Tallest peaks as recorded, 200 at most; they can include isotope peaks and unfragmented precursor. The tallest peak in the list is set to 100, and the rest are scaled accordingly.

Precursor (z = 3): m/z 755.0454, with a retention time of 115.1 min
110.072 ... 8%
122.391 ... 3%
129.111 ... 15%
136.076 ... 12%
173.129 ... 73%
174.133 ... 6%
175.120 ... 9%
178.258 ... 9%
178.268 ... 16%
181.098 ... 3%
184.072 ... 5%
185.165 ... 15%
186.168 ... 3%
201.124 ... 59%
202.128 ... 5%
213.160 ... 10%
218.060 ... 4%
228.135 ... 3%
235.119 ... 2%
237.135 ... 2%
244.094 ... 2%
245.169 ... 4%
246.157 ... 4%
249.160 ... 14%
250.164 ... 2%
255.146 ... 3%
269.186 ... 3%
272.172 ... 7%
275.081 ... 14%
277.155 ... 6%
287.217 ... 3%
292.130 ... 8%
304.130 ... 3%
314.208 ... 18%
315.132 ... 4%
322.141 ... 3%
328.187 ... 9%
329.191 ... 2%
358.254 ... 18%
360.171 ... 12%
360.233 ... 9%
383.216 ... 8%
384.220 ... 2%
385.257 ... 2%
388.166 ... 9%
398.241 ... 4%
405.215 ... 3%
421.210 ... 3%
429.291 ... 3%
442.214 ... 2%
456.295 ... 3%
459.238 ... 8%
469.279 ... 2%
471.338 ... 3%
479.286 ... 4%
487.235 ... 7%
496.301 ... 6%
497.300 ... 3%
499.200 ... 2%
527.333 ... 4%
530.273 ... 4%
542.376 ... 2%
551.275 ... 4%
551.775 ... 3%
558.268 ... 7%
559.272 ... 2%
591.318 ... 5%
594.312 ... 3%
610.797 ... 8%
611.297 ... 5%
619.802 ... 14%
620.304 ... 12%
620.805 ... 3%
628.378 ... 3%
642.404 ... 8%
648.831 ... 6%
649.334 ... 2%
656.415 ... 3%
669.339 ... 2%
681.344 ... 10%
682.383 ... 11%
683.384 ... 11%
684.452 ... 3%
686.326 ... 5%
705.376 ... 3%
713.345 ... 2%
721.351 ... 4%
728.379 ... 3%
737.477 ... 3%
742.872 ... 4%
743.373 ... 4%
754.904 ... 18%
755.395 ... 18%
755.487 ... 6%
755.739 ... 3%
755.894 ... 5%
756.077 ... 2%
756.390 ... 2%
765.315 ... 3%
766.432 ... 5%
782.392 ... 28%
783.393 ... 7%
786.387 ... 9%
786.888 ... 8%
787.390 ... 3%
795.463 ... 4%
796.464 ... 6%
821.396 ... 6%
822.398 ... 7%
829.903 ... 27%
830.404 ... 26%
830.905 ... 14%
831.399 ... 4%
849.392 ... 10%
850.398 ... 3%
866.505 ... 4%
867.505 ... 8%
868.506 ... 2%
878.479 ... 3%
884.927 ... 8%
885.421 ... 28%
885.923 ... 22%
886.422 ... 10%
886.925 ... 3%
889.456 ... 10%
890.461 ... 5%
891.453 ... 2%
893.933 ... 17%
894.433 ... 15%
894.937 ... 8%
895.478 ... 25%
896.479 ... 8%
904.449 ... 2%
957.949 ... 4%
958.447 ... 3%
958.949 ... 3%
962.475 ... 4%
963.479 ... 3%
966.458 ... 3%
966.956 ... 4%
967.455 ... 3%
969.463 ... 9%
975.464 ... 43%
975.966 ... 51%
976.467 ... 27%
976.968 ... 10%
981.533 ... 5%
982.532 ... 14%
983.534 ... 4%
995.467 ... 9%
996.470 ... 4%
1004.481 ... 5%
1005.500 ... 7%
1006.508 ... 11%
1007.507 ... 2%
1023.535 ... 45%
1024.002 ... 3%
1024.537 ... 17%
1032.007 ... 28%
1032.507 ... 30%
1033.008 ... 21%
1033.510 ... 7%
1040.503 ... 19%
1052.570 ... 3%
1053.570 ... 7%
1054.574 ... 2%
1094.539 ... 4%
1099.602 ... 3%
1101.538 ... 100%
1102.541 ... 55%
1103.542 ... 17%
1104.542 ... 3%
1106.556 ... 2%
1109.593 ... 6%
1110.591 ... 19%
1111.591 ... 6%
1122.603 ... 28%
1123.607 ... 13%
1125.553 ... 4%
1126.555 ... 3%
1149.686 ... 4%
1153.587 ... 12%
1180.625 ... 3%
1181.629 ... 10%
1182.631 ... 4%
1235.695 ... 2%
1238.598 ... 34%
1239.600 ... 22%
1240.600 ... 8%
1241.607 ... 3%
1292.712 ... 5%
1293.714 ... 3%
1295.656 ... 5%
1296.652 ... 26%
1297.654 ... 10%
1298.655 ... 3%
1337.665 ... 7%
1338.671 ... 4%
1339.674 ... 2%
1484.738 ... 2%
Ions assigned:
110.072	H immonium
136.076	Y immonium
173.129	a2+
174.133	a2+ isotope
175.120	y1+
201.124	b2+
202.128	b2+ isotope
235.119	internal HP
237.135	internal VH
249.160	internal IY-CO
250.164	internal IY-CO isotope
255.146	y2-NH3+
272.172	y2+
277.155	internal IY
292.130	internal YQ
304.130	internal SSF-H2O
314.208	b3+
322.141	internal SSF
385.257	y3+
405.215	internal IYQ
421.210	internal SSFV
456.295	y4+
527.333	y5+
551.275	y10++
551.775	y10++ isotope
610.797	y11-H2O++
611.297	y11-H2O++ isotope
619.802	y11++
620.304	y11++ isotope
620.805	y11++ 2nd isotope
628.378	y6+
669.339	y12++
742.872	y13++
743.373	y13++ isotope
786.387	y14++
786.888	y14++ isotope
787.390	y14++ 2nd isotope
821.396	y15-NH3++
829.903	y15++
830.404	y15++ isotope
830.905	y15++ 2nd isotope
884.927	y16-H2O++
885.421	y16-NH3++
885.923	y16-NH3++ isotope
886.422	y16-NH3++ 2nd isotope
886.925	y16-NH3++ 3rd isotope
889.456	y8+
890.461	y8+ isotope
893.933	y16++
894.433	y16++ isotope
894.937	y16++ 2nd isotope
966.458	y17-H2O++
966.956	y17-NH3++
967.455	y17-NH3++ isotope
975.464	y17++
975.966	y17++ isotope
976.467	y17++ 2nd isotope
976.968	y17++ 3rd isotope
1004.481	y9+
1032.007	y18++
1032.507	y18++ isotope
1033.008	y18++ 2nd isotope
1033.510	y18++ 3rd isotope
1101.538	y10+
1102.541	y10+ isotope
1103.542	y10+ 2nd isotope
1104.542	y10+ 3rd isotope
1238.598	y11+
1239.600	y11+ isotope
1240.600	y11+ 2nd isotope
1241.607	y11+ 3rd isotope
1337.665	y12+
1338.671	y12+ isotope
1339.674	y12+ 2nd isotope
1484.738	y13+
Best match: TVIYQSSFVHPDC(cam)TTAALPR (0.99)
Molecular formula: C100H155N27O31S
Calculated mass: 2262.1103 Da
Error: +1.8 ppm
Bond coverage: 17 of 19
Protein match: Hypothetical conserved protein (RHE_PE00428, Q2JZW1)
Residues: 40-59
Precursor neutral mass: 2262.114 Da
Stretches of unproven order: T1-V2, C13-T14
Apparently also in the isolation window: VLDAGADAIWIHAR, charge 2, m/z 754.40; its peaks: b2+ 213.160, y2+ 246.157, b3+ 328.187, y3+ 383.216, y4+ 496.301, y5+ 682.383, b8+ 713.345, y6+ 795.463, y7+ 866.505, y8+ 981.533, y9+ 1052.570, y10+ 1109.593, y11+ 1180.625, y12+ 1295.656

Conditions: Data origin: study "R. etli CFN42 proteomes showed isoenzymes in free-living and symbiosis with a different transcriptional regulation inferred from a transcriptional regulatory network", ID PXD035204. Source species: Rhizobium etli CFN 42. Sample details: strain: CFN42; material: free-living cells; setting: free-living culture; time: 6 h growth; medium: minimal medium with ammonium chloride and succinate. Proteins were cut into peptides with trypsin. Acquired on LTQ with HCD.